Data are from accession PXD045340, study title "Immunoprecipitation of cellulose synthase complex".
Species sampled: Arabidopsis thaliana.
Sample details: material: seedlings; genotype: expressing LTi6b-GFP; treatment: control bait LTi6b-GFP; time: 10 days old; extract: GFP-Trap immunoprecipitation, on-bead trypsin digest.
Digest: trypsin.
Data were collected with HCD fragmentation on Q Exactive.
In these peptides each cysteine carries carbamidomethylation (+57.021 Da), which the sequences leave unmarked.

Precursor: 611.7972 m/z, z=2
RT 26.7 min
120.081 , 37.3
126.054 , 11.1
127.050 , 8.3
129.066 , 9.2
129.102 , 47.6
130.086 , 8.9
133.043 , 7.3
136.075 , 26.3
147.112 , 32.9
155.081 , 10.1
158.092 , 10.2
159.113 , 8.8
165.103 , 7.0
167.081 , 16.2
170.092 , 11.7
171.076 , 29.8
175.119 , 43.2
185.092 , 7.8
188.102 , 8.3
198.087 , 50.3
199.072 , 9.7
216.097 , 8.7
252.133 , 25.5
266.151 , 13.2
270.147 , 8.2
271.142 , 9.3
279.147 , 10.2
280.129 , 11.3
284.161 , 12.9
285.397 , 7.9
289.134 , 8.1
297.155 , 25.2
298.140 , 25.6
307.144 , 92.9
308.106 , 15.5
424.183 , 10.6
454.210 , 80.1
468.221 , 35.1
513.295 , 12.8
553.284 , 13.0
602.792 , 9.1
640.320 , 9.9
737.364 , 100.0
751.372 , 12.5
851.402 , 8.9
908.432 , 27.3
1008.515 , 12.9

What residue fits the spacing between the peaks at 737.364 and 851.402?
The separation is 114.038, consistent with asparagine (N) at residue mass 114.043.

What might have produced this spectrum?
QSVGNPSVFCK
How sure: near certain, 99%

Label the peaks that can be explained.
F immonium 120.08, y1-H2O 129.10, y1-NH3 130.09, C(cam) immonium 133.04, y1 147.11, internal PS-H2O 167.08, internal PS 185.09, a2 188.10, b2-H2O 198.09, b2-NH3 199.07, b2 216.10, internal PSV-H2O 266.15, internal VGN 271.14, internal PSV 284.16, y2-H2O 289.13, b3-H2O 297.16, b3-NH3 298.14, y2 307.14, internal FC 308.11, y3 454.21, b5-H2O 468.22, y4 553.28, precursor-H2O 2+ 602.79, y5 640.32, y6 737.36, b8-H2O 751.37, y7 851.40, y8 908.43

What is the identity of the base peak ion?
The signal at m/z 737.364 corresponds to y6, namely the last 6 residues (PSVFCK), charge 1+.

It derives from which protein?
Protein CELLULOSE SYNTHASE INTERACTIVE 1 (CSI1, F4IIM1), residues 2044 to 2054 (shared; other genes: 2).